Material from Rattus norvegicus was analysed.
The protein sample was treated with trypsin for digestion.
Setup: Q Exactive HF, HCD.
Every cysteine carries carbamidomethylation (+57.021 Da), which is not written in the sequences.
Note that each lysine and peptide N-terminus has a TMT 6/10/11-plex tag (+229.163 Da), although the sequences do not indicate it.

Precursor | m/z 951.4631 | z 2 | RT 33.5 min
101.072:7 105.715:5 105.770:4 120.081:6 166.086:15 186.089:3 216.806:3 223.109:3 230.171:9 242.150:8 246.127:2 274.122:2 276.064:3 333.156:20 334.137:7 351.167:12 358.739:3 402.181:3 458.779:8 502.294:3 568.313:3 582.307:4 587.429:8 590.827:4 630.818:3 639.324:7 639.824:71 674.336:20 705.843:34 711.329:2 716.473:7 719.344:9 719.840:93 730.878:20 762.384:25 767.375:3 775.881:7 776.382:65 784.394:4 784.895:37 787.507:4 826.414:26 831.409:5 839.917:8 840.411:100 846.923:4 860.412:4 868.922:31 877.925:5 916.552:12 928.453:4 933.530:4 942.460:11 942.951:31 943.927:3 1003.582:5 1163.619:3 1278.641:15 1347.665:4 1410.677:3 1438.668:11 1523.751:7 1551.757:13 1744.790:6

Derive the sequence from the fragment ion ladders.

Neutral mass 1900.912 Da (precursor m/z 951.4631, 2+).

Here is the y series, read from the C-terminus and starting from water plus a proton (19.018):
y1 166.086: +147.068 = F
y2 223.109: +57.023 = G
y3 351.167: +128.058 = Q
Taking the last y ion from MH+ leaves 1550.75 = a gap that this step does not resolve

b series (read from the N-terminus; start 1.007, a proton):
b1 587.429: +586.422 = K(+229.16) with the terminal +229.16
b2 716.473: +129.044 = E
b3 787.507: +71.034 = A
b4 916.552: +129.045 = E
b5 1003.582: +87.030 = S
b6 1163.619: +160.037 = C(+57.02)
b7 1278.641: +115.022 = D
b8 1438.668: +160.027 = C(+57.02)
b9 1551.757: +113.089 = L/I
What is left from the last b ion to MH+ less water: 332.15 = a gap that this step does not resolve

It matches KEAESCDCLQGF, which is 1900.906 Da by calculation. The masses do not tell L from I, so that choice is not read from the ladders.

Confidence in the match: very high, 99%
Matched peaks:
  166.086 y_1
  223.109 y_2
  351.167 y_3
  587.429 b_1
  716.473 b_2
  787.507 b_3
  916.552 b_4
  1003.582 b_5
  1163.619 b_6
  582.307 b_6^2
  1278.641 b_7
  639.824 b_7^2
  1438.668 b_8
  719.840 b_8^2
  1551.757 b_9
  776.382 b_9^2
  840.411 b_10^2
  868.922 b_11^2
  333.156 y_3-H2O
  334.137 y_3-NH3
  630.818 b_7-H2O^2
  711.329 b_8-NH3^2
  767.375 b_9-H2O^2
  831.409 b_10-H2O^2
  860.412 b_11-NH3^2
  1410.677 a_8
  942.460 prec-H2O^2
  942.951 prec-NH3^2
  186.089 internal QG
  242.150 internal LQ
  246.127 internal CL-CO
  274.122 internal CL
  276.064 internal CD
  402.181 internal CLQ
  101.072 imm(Q)
  120.081 imm(F)
  230.171 cleaved tag